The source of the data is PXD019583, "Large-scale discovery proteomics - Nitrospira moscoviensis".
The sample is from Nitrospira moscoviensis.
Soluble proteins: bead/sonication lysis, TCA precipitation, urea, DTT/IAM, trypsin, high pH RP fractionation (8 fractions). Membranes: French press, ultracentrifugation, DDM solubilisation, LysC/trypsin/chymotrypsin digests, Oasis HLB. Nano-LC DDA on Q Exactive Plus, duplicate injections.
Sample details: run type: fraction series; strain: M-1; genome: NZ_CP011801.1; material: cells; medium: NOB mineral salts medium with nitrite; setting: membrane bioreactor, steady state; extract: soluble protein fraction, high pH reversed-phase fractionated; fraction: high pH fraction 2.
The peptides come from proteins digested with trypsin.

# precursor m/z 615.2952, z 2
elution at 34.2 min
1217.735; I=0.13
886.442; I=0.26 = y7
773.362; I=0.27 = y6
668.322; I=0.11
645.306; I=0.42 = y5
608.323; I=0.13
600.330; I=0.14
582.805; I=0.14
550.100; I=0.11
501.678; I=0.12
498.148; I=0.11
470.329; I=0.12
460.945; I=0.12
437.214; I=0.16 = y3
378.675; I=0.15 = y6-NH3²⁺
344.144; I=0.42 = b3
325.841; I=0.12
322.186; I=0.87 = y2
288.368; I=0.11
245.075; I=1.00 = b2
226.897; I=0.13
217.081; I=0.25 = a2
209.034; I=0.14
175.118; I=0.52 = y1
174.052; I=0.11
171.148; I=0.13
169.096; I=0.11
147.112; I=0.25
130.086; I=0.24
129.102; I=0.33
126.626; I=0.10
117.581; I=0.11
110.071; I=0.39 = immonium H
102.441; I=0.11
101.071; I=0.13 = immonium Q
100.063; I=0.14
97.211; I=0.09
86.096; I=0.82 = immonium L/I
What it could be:
1. DEVIQHADFR (0.99)
Modified residues: none
Formula: C53H80N16O18
Precursor error: -6.3 ppm
Explained intensity: 62%
Backbone bonds with an ion: 7 of 9
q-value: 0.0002